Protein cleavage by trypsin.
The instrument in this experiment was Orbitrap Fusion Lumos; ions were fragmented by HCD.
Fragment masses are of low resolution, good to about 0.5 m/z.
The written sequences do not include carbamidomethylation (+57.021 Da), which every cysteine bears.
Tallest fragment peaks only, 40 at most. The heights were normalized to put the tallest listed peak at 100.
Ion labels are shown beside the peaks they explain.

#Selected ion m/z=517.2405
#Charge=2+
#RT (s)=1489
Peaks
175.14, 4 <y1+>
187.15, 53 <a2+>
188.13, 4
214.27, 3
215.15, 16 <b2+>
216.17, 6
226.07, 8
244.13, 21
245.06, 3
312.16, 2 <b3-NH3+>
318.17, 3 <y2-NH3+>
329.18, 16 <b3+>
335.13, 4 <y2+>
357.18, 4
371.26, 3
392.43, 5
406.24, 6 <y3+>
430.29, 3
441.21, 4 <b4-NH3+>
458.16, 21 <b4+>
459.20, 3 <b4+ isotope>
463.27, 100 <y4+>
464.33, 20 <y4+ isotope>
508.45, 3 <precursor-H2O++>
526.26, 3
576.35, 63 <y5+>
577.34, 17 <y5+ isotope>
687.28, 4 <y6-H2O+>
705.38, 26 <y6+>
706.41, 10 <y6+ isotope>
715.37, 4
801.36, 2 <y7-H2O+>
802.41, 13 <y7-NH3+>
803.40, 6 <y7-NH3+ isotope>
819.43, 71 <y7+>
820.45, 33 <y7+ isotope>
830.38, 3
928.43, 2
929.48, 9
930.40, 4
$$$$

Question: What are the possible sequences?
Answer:
1. DVNEIGACR: 0.99